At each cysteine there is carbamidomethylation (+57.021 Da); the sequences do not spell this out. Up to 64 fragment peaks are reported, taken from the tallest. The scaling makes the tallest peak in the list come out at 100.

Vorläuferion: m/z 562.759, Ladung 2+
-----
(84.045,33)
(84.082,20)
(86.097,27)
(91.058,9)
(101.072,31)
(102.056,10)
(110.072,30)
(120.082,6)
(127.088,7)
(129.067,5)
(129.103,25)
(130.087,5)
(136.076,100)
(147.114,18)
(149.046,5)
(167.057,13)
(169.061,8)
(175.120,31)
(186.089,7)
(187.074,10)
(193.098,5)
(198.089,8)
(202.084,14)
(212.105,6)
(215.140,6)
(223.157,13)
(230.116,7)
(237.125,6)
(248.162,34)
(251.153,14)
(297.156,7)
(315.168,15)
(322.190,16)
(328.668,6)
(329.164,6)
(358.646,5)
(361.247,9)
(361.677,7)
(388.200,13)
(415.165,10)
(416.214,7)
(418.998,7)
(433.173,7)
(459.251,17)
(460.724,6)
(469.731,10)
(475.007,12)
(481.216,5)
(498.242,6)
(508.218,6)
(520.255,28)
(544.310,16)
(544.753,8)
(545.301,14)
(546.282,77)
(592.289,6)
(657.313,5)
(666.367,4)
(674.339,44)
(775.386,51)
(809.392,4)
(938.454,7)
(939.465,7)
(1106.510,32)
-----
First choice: EGYTQSHFR, probability 0.99
Mods: none
Elemental formula: C49H69N15O16
Calculated monoisotopic mass: 1123.5047 Da
Explained intensity: 55%
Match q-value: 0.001
Peak labels: 136.076: immonium Y, 546.282: y4, 775.386: y6, 674.339: y5, 84.045: immonium E-H2O, 175.120: y1, 101.072: immonium Q, 110.072: immonium H, 459.251: y3, 322.190: y2, 388.200: y6^2, 102.056: a1, 469.731: y7^2, 187.074: b2, 169.061: b2-H2O, 433.173: b4-H2O, 939.465: y7+i, 938.454: y7, 230.116: TQ internal, 498.242: y8^2, 329.164: y5-NH3^2, 328.668: y5-H2O^2, 120.082: immonium F, 460.724: y7-H2O^2, 212.105: TQ-H2O internal, 657.313: y5-NH3

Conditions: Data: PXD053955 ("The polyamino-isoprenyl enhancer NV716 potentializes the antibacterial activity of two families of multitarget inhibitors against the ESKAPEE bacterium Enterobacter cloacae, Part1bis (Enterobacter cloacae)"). Sample species: Enterobacter cloacae. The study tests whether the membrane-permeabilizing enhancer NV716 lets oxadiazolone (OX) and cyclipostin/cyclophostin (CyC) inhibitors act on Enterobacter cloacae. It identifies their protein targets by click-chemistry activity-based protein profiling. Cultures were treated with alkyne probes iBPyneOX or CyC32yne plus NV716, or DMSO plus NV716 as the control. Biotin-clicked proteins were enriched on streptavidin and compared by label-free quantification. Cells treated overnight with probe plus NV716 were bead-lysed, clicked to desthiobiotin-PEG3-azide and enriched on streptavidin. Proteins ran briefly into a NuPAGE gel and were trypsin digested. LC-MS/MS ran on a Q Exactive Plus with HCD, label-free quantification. Conditions of this sample: strain: ATCC 23355; material: cell lysate; extract: streptavidin enrichment of click-labelled proteins. Protein cleavage by trypsin. The instrument was Q Exactive Plus. Processing: isotope clusters collapsed and converted to charge 1; other peaks left as measured.